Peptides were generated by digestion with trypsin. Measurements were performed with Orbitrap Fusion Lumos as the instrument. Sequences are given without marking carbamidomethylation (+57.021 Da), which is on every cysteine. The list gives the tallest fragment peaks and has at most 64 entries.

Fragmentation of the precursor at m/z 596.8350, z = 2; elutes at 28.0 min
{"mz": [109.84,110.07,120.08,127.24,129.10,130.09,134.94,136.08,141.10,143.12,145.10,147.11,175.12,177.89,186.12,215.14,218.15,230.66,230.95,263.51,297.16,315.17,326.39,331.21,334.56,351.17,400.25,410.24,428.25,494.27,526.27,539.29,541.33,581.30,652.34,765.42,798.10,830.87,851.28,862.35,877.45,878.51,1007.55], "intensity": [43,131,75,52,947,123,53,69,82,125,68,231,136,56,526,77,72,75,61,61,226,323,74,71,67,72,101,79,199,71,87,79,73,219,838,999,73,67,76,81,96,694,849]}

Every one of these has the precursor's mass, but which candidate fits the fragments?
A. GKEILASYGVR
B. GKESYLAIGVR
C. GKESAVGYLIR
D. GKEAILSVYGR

A, peptide GKEILASYGVR. b and y ions matched in the spectrum: 12 for A, 6 for B, 5 for C and 7 for D.

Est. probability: 0.99
Peak labels: immonium Y (136.08); y1 (175.12); b2 (186.12); b3-H2O (297.16); b3 (315.17); y3 (331.21); a4 (400.25); b4-H2O (410.24); b4 (428.25); y4 (494.27); b5 (541.33); y5 (581.30); y6 (652.34); y7 (765.42); y8 (878.51); y9 (1007.55)